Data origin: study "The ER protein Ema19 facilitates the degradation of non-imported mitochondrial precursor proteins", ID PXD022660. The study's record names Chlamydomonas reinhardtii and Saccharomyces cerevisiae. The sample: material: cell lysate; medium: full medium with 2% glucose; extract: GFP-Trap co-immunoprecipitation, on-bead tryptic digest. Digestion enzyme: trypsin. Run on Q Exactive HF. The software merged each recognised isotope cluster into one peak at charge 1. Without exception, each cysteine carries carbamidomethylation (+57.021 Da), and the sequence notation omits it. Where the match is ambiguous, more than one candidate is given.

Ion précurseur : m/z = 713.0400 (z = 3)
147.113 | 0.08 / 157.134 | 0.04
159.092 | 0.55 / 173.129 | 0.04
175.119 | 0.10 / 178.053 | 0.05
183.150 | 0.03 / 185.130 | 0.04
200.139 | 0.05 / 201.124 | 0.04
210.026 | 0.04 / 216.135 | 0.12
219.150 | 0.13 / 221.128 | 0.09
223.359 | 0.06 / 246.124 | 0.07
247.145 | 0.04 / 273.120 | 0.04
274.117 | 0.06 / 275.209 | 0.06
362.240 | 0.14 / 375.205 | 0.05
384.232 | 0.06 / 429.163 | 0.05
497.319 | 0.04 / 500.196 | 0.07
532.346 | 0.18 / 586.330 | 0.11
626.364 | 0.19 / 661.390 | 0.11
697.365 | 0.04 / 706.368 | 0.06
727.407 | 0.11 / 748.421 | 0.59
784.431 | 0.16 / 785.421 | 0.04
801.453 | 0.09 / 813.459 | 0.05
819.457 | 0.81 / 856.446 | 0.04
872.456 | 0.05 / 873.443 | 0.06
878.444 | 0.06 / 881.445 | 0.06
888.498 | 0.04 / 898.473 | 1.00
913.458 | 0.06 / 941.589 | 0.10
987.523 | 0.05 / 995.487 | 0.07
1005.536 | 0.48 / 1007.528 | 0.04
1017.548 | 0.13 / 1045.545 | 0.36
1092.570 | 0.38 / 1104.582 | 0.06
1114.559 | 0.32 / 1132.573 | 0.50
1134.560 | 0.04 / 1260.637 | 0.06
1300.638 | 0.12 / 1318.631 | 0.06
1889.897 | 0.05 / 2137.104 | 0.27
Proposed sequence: [+43.0058]-ALRIETGNFSWASEGISKK - 80%
Precursor neutral mass: 2136.098 Da
Ion assignments: 898.473 b(8), 819.457 y(8), 748.421 y(7), 159.092 immonium W, 1132.573 b(10), 1005.536 y(9), 1092.570 y(10), 1045.545 b(9), 1114.559 b(10)-H2O, 2137.104 precursor, 626.364 b(5), 532.346 y(5), 784.431 b(7), 362.240 y(3), 1017.548 a(9), 1300.638 b(11)-H2O, 216.135 internal SK, 727.407 b(6), 661.390 y(6), 801.453 y(8)-H2O, 147.113 y(1), 246.124 internal SW-CO, 1104.582 a(10), 275.209 y(2), 274.117 internal SW, 881.445 b(8)-NH3, 384.232 b(3), 200.139 a(2), 987.523 y(9)-H2O, 497.319 b(4), 201.124 internal IS, 273.120 internal TGN, 173.129 internal IS-CO